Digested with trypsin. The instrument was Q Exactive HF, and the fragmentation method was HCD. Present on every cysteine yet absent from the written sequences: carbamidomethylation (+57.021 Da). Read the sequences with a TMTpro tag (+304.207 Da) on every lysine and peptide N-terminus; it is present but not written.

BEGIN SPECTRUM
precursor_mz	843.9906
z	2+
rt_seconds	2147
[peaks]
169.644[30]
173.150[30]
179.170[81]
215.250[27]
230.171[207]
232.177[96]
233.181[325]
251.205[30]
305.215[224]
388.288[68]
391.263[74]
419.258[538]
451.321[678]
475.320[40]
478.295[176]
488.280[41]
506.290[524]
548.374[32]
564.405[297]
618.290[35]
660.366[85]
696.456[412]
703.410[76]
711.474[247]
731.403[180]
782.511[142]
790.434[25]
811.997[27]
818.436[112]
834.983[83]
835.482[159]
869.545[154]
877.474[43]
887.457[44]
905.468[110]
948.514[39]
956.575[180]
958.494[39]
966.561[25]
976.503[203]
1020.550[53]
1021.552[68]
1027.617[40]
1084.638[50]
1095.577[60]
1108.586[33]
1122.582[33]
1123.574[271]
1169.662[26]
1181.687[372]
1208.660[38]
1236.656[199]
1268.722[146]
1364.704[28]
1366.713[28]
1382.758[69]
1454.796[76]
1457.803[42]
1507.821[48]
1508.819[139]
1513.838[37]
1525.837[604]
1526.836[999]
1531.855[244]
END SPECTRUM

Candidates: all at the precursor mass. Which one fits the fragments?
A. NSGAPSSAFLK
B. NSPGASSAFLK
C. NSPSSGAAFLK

Chosen: B (NSPGASSAFLK). In terms of matched b and y ions, the counts are 16 for A, 19 for B and 13 for C.

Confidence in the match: 99%
Peak identities:
451.32,y1
564.41,y2
711.47,y3
782.51,y4
869.55,y5
956.58,y6
1027.62,y7
1084.64,y8
1181.69,y9
1268.72,y10
419.26,b1
506.29,b2
660.37,b4
731.40,b5
818.44,b6
905.47,b7
976.50,b8
1123.57,b9
1236.66,b10
488.28,b2-H2O
887.46,b7-H2O
958.49,b8-H2O
391.26,a1
478.30,a2
703.41,a5
790.43,a6
877.47,a7
948.51,a8
1095.58,a9
1208.66,a10
834.98,precursor-H2O^2
835.48,precursor-NH3^2
305.22,tag ion